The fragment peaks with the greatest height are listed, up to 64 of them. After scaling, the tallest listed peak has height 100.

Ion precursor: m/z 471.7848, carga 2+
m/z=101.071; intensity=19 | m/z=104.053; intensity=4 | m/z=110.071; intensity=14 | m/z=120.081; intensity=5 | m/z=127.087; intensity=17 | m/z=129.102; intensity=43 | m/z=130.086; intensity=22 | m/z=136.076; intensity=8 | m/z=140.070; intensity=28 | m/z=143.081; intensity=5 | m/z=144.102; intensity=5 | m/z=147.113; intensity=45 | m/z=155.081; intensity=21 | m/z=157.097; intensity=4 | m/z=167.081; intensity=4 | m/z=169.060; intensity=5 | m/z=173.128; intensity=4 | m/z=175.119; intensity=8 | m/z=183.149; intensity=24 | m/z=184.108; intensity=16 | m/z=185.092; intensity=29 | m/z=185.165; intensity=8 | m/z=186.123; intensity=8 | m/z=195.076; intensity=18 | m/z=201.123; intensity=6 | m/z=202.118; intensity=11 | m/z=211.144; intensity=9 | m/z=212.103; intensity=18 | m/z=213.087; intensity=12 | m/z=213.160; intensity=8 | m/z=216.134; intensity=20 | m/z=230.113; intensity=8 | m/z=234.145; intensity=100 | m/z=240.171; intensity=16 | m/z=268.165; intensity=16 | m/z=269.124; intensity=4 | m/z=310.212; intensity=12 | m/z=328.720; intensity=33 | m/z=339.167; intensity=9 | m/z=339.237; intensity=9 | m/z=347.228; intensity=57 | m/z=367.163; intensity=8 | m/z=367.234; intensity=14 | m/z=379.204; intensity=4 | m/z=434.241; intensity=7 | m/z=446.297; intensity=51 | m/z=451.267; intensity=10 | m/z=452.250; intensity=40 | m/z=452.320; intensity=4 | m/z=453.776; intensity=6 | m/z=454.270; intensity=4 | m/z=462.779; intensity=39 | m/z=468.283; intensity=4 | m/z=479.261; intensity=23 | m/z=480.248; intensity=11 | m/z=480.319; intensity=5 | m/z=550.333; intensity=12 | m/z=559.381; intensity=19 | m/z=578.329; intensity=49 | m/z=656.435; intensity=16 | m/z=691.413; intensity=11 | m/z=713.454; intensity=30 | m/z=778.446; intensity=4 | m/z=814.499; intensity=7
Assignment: QTGPIVISK (secure)
PTMs: none | Formula: C42H75N11O13 | Theoretical neutral mass: 941.5546 Da | Explained intensity: 73% | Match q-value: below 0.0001 | Organism: Drosophila melanogaster
Peak assignments:
234.145 → y2
347.228 → y3
446.297 → y4
578.329 → b6-H2O
147.113 → y1
129.102 → y1-H2O
462.779 → precursor-H2O++
328.720 → y6++
713.454 → y7
183.149 → int(PI-CO)
479.261 → b5-H2O
130.086 → y1-NH3
155.081 → int(GP)
216.134 → y2-H2O
101.071 → a1
559.381 → y5
212.103 → b2-H2O
127.087 → int(GP-CO)
656.435 → y6
268.165 → int(GPI)
367.234 → int(GPIV)
213.087 → b2-NH3
310.212 → int(PIV)
480.248 → b5-NH3
691.413 → b7-H2O
202.118 → a2
211.144 → int(PI)
367.163 → b4-NH3
185.165 → int(IV-CO)
213.160 → int(IV)
230.113 → b2
814.499 → y8
201.123 → int(IS)
269.124 → b3-H2O
173.128 → int(IS-CO)
778.446 → b8-H2O

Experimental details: Sample from Drosophila melanogaster. Proteins were proteolysed with trypsin. Acquired on Q Exactive with HCD.